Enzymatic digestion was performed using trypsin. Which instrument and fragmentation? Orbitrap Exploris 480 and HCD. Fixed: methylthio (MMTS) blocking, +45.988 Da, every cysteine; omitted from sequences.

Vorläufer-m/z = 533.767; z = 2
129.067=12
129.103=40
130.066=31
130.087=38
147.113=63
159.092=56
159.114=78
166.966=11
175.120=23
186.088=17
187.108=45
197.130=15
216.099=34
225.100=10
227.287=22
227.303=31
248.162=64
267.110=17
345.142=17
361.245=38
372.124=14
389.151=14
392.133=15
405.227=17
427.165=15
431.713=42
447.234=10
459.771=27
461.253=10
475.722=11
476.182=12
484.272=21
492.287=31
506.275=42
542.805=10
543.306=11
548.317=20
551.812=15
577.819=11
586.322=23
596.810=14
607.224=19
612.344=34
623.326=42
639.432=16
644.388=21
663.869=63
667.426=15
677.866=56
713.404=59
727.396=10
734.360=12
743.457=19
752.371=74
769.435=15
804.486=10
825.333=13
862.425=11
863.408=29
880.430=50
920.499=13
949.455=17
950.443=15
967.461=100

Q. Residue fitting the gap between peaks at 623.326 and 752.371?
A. For a gap of 129.045, the match is glutamate (E), with residue mass 129.043.

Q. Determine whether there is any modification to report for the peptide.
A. The answer is no.

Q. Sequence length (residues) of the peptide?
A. The peptide has 9 residues.

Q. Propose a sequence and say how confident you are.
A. VSQEMMITK (99%)

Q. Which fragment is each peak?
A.
| m/z | ion |
|---|---|
| 129.103 | y1-H2O |
| 130.087 | y1-NH3 |
| 147.113 | y1 |
| 159.114 | a2 |
| 187.108 | b2 |
| 216.099 | internal-SQ |
| 248.162 | y2 |
| 345.142 | internal-SQE |
| 361.245 | y3 |
| 389.151 | internal-QEM |
| 392.133 | internal-EMM |
| 431.713 | y7-H2O++ |
| 475.722 | y8-NH3++ |
| 476.182 | internal-SQEM |
| 492.287 | y4 |
| 623.326 | y5 |
| 734.360 | y6-H2O |
| 752.371 | y6 |
| 862.425 | y7-H2O |
| 863.408 | y7-NH3 |
| 880.430 | y7 |
| 949.455 | y8-H2O |
| 950.443 | y8-NH3 |
| 967.461 | y8 |

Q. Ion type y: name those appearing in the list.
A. y1, y2, y3, y4, y5, y6, y7 and y8.

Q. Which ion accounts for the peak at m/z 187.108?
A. That peak, m/z 187.108, is b2: the first 2 residues (VS), charge 1+.

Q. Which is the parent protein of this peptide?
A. Peroxisomal membrane protein PEX14 (PEX14, Q9FXT6), residues 227 to 235 (not unique: other genes encoding it, 2).

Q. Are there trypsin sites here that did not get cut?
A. It has none.